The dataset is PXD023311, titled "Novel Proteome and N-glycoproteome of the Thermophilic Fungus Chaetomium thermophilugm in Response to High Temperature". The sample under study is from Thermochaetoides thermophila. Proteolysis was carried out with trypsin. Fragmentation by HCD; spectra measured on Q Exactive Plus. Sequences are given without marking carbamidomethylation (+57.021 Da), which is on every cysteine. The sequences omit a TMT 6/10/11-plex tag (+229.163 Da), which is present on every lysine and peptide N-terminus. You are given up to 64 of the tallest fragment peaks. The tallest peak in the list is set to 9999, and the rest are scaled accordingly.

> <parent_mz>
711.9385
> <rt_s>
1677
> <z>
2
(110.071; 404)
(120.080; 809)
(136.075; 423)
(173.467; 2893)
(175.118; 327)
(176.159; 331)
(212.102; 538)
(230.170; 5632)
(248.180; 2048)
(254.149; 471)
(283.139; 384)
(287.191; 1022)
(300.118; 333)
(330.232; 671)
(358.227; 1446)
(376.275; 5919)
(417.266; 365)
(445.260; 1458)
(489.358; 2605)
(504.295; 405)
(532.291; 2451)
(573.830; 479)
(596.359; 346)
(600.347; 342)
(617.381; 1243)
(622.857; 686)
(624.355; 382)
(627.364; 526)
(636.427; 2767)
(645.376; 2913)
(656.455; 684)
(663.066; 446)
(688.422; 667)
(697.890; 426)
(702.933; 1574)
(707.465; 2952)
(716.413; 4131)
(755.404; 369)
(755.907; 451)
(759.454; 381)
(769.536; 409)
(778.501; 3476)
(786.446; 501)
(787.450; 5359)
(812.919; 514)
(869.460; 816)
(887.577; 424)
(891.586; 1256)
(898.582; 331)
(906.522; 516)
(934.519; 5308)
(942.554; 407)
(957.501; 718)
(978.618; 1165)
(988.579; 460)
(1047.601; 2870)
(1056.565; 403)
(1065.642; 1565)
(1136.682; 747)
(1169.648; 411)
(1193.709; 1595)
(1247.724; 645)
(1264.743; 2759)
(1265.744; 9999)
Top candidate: GASSLAAFIK
Estimated probability: 99%
Chemical formula: C60[13C]8H113N13[15N]2O17; Error: -1.6 ppm; Backbone bonds with an ion: 9 of 9; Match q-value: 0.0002; From protein: Peptidase M20 dimerisation domain-containing protein (CTHT_0031810, G0S4V5); Neutral mass: 1421.862 Da
Explained peaks:
y1	376.275
cleaved tag	230.170
b7	787.450
b8	934.519
b6	716.413
y5	778.501
y4	707.465
b5	645.376
b9	1047.601
y3	636.427
y2	489.358
b4	532.291
p-18^2	702.933
y8	1065.642
b3	445.260
b2	358.227
y6	891.586
a5	617.381
y7	978.618
b1	287.191
Imm-F	120.080
y9	1136.682
a2	330.232
a6	688.422
b5-18	627.364
a8	906.522
a4	504.295
a7	759.454
a3	417.266